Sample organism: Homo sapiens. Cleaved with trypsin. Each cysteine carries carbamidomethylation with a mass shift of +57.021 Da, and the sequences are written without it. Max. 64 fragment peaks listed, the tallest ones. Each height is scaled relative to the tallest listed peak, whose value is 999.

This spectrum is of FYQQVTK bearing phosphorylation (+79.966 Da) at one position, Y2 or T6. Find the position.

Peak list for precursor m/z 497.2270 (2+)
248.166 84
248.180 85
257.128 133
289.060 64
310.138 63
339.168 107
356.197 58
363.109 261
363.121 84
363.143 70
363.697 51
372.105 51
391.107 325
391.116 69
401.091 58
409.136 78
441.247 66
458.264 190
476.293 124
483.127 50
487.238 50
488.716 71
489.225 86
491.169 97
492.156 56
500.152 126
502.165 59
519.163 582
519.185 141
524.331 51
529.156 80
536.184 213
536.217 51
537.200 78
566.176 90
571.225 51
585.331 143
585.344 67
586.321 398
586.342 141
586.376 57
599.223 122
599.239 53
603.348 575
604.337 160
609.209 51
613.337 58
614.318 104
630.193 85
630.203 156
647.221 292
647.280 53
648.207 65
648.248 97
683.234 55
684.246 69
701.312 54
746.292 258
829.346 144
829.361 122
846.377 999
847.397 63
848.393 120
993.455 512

FY(+79.97)QQVTK, with Y2 as the site. Take b2 at 391.107, b3 at 519.163 and y5 at 603.348: this evidence fits Y2 and not T6.

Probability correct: 99%
Interpreted peaks: a2 363.109, b2 391.107, y4-NH3 458.264, precursor-NH3(2+) 488.716, a3 491.169, internal Y(+79.97)QQ 500.152, b3 519.163, y5-H2O 585.331, y5-NH3 586.321, internal Y(+79.97)QQV 599.223, y5 603.348, b4-NH3 630.193, b4 647.221, b5 746.292, y6-NH3 829.346, y6 846.377